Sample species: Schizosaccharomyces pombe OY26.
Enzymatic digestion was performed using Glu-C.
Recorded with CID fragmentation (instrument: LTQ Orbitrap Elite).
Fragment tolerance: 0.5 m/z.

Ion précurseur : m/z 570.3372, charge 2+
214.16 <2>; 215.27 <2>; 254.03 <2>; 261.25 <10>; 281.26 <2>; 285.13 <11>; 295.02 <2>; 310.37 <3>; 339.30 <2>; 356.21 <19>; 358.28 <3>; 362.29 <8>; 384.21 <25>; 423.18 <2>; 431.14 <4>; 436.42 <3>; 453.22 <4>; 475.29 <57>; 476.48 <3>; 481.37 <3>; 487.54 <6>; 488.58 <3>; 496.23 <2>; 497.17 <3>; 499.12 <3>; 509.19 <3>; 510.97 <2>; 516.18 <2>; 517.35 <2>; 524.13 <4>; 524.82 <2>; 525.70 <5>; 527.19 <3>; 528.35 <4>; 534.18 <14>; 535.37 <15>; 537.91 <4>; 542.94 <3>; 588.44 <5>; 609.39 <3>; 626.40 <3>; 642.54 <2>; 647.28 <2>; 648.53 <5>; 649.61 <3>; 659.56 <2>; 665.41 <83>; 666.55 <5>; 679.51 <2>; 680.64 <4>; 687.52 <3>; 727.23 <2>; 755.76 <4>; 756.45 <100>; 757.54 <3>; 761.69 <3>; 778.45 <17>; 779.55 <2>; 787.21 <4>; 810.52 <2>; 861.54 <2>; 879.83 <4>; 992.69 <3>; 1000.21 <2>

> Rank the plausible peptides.
GLNVPAIITLE
Conf.: high, 99%

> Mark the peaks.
[(261.25, "y2"), (285.13, "b3"), (356.21, "a4"), (362.29, "y3"), (384.21, "b4"), (475.29, "y4"), (476.48, "y4 M+1"), (481.37, "b5"), (534.18, "b6-H2O"), (535.37, "b6-NH3"), (588.44, "y5"), (665.41, "b7"), (666.55, "b7 M+1"), (756.45, "y7"), (757.54, "y7 M+1"), (778.45, "b8"), (779.55, "b8 M+1"), (861.54, "b9-H2O"), (992.69, "b10")]